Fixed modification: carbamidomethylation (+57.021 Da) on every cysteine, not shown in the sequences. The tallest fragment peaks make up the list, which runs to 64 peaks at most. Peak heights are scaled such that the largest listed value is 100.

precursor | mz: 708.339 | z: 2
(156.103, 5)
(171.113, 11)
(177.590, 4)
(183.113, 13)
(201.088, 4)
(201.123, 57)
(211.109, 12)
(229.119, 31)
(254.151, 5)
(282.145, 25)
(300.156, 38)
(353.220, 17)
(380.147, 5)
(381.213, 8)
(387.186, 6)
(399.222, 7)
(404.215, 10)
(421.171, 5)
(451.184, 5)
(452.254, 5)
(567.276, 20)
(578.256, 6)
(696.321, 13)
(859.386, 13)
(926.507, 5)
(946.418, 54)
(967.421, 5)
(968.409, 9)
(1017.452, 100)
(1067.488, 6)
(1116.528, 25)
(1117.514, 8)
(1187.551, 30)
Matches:
* EVAVASYEYQEK [0.99]
Modified residues: none | Chemical formula: C63H94N14O23 | Calculated mass: 1414.6616 Da | Explained intensity: 85% | Bonds covered: 8 of 11 | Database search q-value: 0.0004 | Protein's organism: Hypsibius exemplaris | Precursor neutral mass: 1414.663 Da
Ions assigned: 171.113: int(VA), 201.123: a2+, 211.109: b2-H2O+, 229.119: b2+, 282.145: b3-H2O+, 300.156: b3+, 380.147: int(SYE), 381.213: b4-H2O+, 387.186: y3-NH3+, 399.222: b4+, 404.215: y3+, 421.171: int(EYQ), 451.184: int(ASYE), 452.254: b5-H2O+, 567.276: y4+, 696.321: y5+, 859.386: y6+, 946.418: y7+, 1017.452: y8+, 1116.528: y9+, 1187.551: y10+

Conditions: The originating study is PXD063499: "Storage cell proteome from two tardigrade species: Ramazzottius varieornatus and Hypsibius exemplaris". Species listed for the study: Ramazzottius varieornatus and Hypsibius exemplaris. Storage cells from 100 starved adults per replicate isolated in HBSS, filtered (35 µm), processed with iST kit (lysis, trypsin digestion); nanoLC C18 120 min gradient, Orbitrap Exploris 480 with FAIMS (CV -45/-60), DDA HCD. The sample: material: storage cells; treatment: starved 48 h. Proteins were digested with trypsin. Instrument: Orbitrap Exploris 480 (fragmentation by HCD).